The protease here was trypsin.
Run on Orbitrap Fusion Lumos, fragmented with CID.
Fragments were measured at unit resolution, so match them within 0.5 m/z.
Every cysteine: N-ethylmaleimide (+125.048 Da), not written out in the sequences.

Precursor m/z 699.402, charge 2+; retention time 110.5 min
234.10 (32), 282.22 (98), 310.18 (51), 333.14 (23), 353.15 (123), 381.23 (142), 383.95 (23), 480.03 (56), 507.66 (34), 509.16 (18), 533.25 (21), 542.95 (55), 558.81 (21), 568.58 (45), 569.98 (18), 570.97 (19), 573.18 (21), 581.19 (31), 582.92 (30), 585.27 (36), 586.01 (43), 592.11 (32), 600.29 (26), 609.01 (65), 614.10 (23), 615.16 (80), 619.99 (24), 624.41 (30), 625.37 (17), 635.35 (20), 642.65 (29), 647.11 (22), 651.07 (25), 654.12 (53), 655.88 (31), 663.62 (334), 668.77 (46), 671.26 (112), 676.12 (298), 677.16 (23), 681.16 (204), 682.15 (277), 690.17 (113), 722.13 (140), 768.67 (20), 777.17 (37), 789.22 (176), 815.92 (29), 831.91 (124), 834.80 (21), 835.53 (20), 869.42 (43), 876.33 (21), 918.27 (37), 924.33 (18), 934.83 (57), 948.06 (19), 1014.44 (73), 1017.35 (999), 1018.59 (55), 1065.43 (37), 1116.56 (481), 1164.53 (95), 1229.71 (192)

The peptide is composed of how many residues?
It has 12 residues.

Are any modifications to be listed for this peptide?
No, there is none to report.

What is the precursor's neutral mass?
1396.789 Da, found by subtracting 1.00728 from the m/z and multiplying the difference by 2.

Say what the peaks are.
234.10 y2 +SK; 333.14 y3 +V; 480.03 y4 +F; 676.12 y6 +PV; 789.22 y7 +L; 1017.35 y8 +C; 1116.56 y9 +V; 558.81 y9(2+); 1229.71 y10 +L; 615.16 y10(2+); 663.62 y11(2+) +P; 282.22 b3 +APL; 381.23 b4 +V; 609.01 b5 +C; 722.13 b6 +L; 918.27 b8 +PV; 1065.43 b9 +F; 1164.53 b10 +V; 353.15 a4; 581.19 a5; 690.17 p-18(2+); 677.16 y6 13C

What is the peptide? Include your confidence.
APLVCLPVFVSK (confidence 0.90)

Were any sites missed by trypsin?
Zero missed sites.

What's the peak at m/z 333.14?
m/z 333.14 is assigned as y3, that is, the last 3 residues (VSK), charge 1+.